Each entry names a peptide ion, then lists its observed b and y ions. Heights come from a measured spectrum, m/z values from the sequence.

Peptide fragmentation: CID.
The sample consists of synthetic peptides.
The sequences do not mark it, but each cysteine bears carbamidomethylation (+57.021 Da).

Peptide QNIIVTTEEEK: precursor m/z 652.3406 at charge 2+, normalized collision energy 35
243.109  7 b2+
276.155  3 y2+
318.148  1 y5++
356.193  18 b3+
405.198  3 y3+
469.277  8 b4+
474.748  1 y8++
531.290  4 y9++
534.241  8 y4+
568.345  6 b5+
588.311  5 y10++
635.288  29 y5+
669.393  1 b6+
736.336  100 y6+
770.441  1 b7+
835.404  92 y7+
899.483  1 b8+
948.488  61 y8+
1028.526  2 b9+
1061.573  17 y9+
1157.568  2 b10+
1175.615  4 y10+

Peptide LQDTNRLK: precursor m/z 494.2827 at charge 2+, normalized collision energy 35
147.113  3 y1+
242.150  25 b2+
260.197  7 y2+
316.198  4 y5++
357.177  22 b3+
364.688  6 b6++
373.711  4 y6++
416.298  15 y3+
421.230  6 b7++
437.741  23 y7++
458.225  4 b4+
530.341  10 y4+
572.267  1 b5+
631.389  34 y5+
728.369  25 b6+
746.416  100 y6+
841.453  21 b7+
874.474  6 y7+

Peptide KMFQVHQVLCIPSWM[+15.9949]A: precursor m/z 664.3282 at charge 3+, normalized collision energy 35
204.109  1 b3++
237.090  7 y2+
260.143  1 b2+
268.138  1 b4++
386.202  1 b6++
407.211  1 b3+
423.170  5 y3+
450.231  1 b7++
499.766  3 b8++
510.202  1 y4+
535.270  1 b4+
556.308  8 b9++
607.254  35 y5+
634.338  4 b5+
636.323  27 b10++
679.323  6 y11++
692.865  100 b11++
720.339  3 y6+
728.857  1 y12++
741.391  7 b12++
771.397  2 b6+
784.907  27 b13++
792.887  2 y13++
866.421  3 y14++
877.947  87 b14++
880.369  3 y7+
899.456  1 b7+
931.941  6 y15++
951.465  5 b15++
993.453  1 y8+
998.524  1 b8+
1092.522  1 y9+
1111.608  2 b9+
1220.580  1 y10+
1271.639  1 b10+
1357.639  1 y11+
1384.723  1 b11+

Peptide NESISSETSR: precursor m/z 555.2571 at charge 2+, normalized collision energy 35
175.119  1 y1+
244.093  27 b2+
262.151  3 y2+
290.140  1 y5++
331.125  9 b3+
363.199  7 y3+
390.198  1 y7++
433.714  1 y8++
444.209  7 b4+
492.241  8 y4+
498.236  3 y9++
531.241  8 b5+
579.273  20 y5+
618.273  2 b6+
666.305  100 y6+
747.316  2 b7+
779.389  29 y7+
848.363  7 b8+
866.421  80 y8+
935.395  1 b9+
995.464  1 y9+

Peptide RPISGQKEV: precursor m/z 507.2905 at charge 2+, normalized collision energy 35
247.129  2 y2+
252.145  1 y4++
254.161  3 b2+
256.153  1 b5++
320.182  1 b6++
367.245  8 b3+
375.224  11 y3+
380.714  1 y7++
384.230  8 b7++
429.240  1 y8++
448.751  100 b8++
454.277  3 b4+
511.299  1 b5+
560.304  1 y5+
639.357  30 b6+
647.336  2 y6+
760.420  1 y7+
767.452  33 b7+
857.473  2 y8+
896.495  1 b8+